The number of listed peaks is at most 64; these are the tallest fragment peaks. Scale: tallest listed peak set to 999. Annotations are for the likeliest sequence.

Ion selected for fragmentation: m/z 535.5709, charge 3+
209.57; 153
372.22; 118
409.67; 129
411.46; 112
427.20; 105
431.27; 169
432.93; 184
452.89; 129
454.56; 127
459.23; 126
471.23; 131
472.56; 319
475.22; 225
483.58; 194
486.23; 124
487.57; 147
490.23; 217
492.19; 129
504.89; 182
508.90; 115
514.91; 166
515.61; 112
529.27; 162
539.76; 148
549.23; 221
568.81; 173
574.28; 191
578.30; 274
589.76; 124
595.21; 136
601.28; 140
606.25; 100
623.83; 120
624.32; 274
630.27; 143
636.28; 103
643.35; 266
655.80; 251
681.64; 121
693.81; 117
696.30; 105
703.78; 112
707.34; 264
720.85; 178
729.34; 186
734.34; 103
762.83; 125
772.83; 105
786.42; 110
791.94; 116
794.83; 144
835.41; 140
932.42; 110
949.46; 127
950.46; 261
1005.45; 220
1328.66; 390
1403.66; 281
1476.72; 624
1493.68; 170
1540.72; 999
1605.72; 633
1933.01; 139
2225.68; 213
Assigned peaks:
431.27  y3+ +QKR
578.30  y4+ +M[Oxidation]
707.34  y5+ +E
835.41  y6+ +Q
949.46  y7+ +N
475.22  y7++
1328.66  y10+ +ELH
729.34  y11++ +E
932.42  y7-NH3+
655.80  y10-H2O++
First choice: M[Oxidation]EELHNQEM[Oxidation]QKR
Chance of being right: 0.99
Close rivals: none
Modifications: oxidation on M1 and oxidation on M9
Formula: C63H105N21O24S2
Calculated monoisotopic mass: 1603.7083 Da
Error: -10.8 ppm
Explained intensity: 17%
From protein: Splicing factor, proline- and glutamine-rich (SFPQ, P23246)
Protein positions: 549-560
Precursor neutral mass: 1603.691 Da

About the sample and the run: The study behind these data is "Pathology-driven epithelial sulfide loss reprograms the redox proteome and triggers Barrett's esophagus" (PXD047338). The sample was taken from Homo sapiens. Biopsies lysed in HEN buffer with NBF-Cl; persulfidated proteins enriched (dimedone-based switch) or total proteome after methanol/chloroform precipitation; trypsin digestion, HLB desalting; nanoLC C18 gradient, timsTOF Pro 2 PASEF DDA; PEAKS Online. Experimental condition: material: esophageal biopsy. Digestion was done with trypsin. Note that the instrument was timsTOF Pro 2.